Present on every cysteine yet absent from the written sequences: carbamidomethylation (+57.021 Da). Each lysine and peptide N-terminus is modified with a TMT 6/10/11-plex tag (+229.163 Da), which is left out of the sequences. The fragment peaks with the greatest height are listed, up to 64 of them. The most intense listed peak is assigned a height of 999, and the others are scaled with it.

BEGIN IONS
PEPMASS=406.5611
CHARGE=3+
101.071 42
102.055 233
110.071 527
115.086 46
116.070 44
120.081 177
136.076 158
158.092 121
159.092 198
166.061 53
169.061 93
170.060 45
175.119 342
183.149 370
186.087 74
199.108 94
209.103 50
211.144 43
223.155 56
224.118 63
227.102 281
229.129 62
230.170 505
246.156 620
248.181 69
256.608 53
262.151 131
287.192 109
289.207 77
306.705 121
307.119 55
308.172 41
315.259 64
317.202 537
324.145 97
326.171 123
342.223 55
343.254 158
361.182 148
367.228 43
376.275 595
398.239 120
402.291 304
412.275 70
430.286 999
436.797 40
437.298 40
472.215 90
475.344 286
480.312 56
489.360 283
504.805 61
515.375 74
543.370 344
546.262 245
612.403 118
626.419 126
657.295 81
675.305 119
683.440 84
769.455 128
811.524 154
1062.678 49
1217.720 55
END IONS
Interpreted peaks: 175.119 [y1], 246.156 [y2], 361.182 [y3], 546.262 [y5], 675.305 [y6], 317.202 [b1], 430.286 [b2], 543.370 [b3], 158.092 [y1-NH3], 229.129 [y2-NH3], 472.215 [y4-NH3], 657.295 [y6-H2O], 412.275 [b2-H2O], 289.207 [a1], 402.291 [a2], 515.375 [a3], 101.071 [imm(Q)], 102.055 [imm(E)], 230.170 [tag ion]
Best candidate: SLLEGQDAR (confident, 99%)
Molecular formula: C48[13C]4H89N14[15N]O18
Mass error: +0.0 ppm
Share of listed intensity explained: 47%
Backbone bonds with an ion: 7 of 8
Stretches of unproven order: G5-Q6

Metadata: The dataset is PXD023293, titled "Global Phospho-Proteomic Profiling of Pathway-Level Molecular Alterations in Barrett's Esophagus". The sample material stems from Homo sapiens. Sample conditions: material: esophageal biopsy; multiplexed: Barrett's esophagus, paired adjacent normal and non-Barrett's control biopsies. Digestion enzyme: trypsin. Data acquired on Q Exactive HF-X. Fragments with a clear isotope pattern were recalculated as singly charged ions.